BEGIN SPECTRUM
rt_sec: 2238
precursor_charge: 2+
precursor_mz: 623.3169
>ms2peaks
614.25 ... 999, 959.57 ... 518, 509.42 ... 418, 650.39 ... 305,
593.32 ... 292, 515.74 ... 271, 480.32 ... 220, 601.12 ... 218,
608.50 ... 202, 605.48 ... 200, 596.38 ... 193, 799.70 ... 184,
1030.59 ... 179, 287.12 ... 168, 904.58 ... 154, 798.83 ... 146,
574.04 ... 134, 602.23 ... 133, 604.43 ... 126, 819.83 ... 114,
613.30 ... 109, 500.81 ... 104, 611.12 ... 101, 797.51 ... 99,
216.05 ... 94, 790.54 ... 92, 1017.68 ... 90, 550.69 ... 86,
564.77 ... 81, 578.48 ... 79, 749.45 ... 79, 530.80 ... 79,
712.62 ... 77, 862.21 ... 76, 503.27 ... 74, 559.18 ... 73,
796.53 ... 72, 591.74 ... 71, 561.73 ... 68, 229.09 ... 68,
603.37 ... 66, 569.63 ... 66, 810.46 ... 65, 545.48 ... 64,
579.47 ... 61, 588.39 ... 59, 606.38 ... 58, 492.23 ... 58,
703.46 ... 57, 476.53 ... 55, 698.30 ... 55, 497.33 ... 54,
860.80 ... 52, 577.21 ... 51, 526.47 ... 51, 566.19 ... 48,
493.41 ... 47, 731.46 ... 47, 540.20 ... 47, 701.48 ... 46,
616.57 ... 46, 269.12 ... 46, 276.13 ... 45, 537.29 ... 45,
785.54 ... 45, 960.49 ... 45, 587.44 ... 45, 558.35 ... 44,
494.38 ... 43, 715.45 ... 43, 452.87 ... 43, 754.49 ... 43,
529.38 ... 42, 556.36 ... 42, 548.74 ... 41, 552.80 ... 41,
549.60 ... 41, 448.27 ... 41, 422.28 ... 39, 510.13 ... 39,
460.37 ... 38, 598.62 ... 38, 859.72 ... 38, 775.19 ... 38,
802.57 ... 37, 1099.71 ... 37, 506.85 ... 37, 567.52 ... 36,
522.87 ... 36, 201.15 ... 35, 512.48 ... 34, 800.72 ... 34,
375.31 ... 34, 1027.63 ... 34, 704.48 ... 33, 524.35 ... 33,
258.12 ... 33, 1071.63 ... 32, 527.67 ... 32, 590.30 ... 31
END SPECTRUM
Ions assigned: y(4)+ (492.23) | y(5)+ (593.32) | y(6)+ (650.39) | y(7)+ (749.45) | y(9)+ (959.57) | y(10)+ (1030.59) | y(10)++ (515.74) | b(2)+ (216.05) | b(3)+ (287.12) | b(5)+ (497.33) | b(6)+ (596.38) | b(8)+ (754.49) | b(11)+ (1071.63) | y(7)-H2O+ (731.46) | b(3)-H2O+ (269.12) | b(5)-NH3+ (480.32) | parent-H2O++ (614.25) | y(9)+ isotope (960.49)
Call: SQAPLVGTGMER
Conf.: 99%
Other candidates: nothing close
Mods: none; Intensity explained: 38%; Bonds covered: 7 of 11; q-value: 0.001; Order taken from the database: S1-Q2, P4-L5, G9-E11

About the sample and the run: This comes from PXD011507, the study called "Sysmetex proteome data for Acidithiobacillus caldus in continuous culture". The sample was prepared from Acidithiobacillus caldus. The sample: strain: DSM 8584; genome: GCF_000175575.2; setting: axenic continuous culture, 38 °C; medium: Mackintosh basal salt medium with 5 mM potassium tetrathionate, pH 2.0. Proteins were proteolysed with trypsin. Precursors were fragmented using CID; instrument: LTQ Orbitrap Elite. Fragment m/z values are accurate only to about 0.5.